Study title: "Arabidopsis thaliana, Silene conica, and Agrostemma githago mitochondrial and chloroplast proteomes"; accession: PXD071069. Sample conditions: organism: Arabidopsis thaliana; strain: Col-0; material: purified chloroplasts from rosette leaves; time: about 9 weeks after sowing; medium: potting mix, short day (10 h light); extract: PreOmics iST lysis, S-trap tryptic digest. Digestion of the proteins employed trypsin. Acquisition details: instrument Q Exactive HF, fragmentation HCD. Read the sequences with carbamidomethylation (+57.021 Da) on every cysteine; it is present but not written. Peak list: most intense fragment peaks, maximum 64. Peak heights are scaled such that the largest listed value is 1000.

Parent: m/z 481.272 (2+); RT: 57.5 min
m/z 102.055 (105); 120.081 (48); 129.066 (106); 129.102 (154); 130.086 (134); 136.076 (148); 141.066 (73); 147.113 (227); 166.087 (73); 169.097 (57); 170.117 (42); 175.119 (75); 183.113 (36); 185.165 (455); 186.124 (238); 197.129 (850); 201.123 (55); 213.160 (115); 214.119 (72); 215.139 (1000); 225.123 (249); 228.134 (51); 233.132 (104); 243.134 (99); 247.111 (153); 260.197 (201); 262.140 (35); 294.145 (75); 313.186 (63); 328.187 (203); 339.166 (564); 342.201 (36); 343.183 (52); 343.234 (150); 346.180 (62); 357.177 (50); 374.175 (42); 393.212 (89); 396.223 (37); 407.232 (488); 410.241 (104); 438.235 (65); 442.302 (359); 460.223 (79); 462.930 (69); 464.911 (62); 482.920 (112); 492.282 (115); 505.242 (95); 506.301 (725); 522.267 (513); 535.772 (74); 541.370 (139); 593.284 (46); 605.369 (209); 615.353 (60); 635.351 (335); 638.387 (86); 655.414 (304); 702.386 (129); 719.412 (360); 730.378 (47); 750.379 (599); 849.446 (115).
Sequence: ELNVVM[Oxidation]IK - near certain, 99%
Mods: oxidation on M6; Formula: C42H76N10O13S; Matched intensity: 51%; Bonds covered: 6 of 7; Observed mass: 960.529 Da
Interpreted peaks:
- 102.055: a1+
- 129.102: y1-H2O+
- 130.086: y1-NH3+
- 147.113: y1+
- 215.139: a2+
- 225.123: b2-H2O+
- 243.134: b2+
- 260.197: y2+
- 313.186: NVV internal
- 339.166: b3-H2O+
- 343.234: y3-CH4SO+
- 346.180: VVM[Oxidation] internal
- 357.177: b3+
- 407.232: y3+
- 438.235: b4-H2O+
- 442.302: y4-CH4SO+
- 460.223: NVVM[Oxidation] internal
- 506.301: y4+
- 541.370: y5-CH4SO+
- 605.369: y5+
- 655.414: y6-CH4SO+
- 702.386: y6-NH3+
- 719.412: y6+